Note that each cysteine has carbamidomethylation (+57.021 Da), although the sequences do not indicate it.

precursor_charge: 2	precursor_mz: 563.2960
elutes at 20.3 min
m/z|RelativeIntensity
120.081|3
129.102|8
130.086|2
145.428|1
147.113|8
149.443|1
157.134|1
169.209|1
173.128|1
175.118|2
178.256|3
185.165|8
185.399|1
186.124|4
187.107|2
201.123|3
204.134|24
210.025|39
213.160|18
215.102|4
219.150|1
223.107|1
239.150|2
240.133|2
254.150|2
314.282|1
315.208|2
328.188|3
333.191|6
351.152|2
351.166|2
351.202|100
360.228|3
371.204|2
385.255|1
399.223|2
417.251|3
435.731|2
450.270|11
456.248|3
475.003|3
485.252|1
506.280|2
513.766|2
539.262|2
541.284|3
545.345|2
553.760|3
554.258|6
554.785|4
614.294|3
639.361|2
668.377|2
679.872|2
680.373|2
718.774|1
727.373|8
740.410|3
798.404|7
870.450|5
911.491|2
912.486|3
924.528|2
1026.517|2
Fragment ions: 147.11 (y1), 371.20 (y3), 485.25 (y4), 614.29 (y5), 727.37 (y6), 798.40 (y7), 911.49 (y8), 456.25 (y8++), 1026.52 (y9), 513.77 (y9++), 215.10 (b2), 328.19 (b3), 399.22 (b4), 129.10 (y1-H2O), 130.09 (y1-NH3), 187.11 (a2), 554.79 (precursor-NH3++)
Peptide: VDLALENHSK, secure
Mods: none
Formula: C48H80N14O17
Precursor mass error: -4.6 ppm
Matched intensity: 18%
Cleavages seen: 8 of 9
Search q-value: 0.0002
Observed mass: 1124.577 Da

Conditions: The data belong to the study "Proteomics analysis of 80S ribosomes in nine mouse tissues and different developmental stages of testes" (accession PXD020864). Material from Mus musculus was analysed. 80S monosomes isolated; proteins extracted in urea buffer, trypsin digested, desalted on tC18 Sep-Pak; nanoLC (Easy-nLC 1200, PepMap C18 trap and 25 cm analytical column) coupled to Orbitrap Fusion Lumos. Sample conditions: material: testis; time: 4 weeks postnatal; extract: 80S ribosome (monosome) proteins. Proteins were subjected to digestion with trypsin. Fragmentation: HCD; instrument: Orbitrap Fusion Lumos.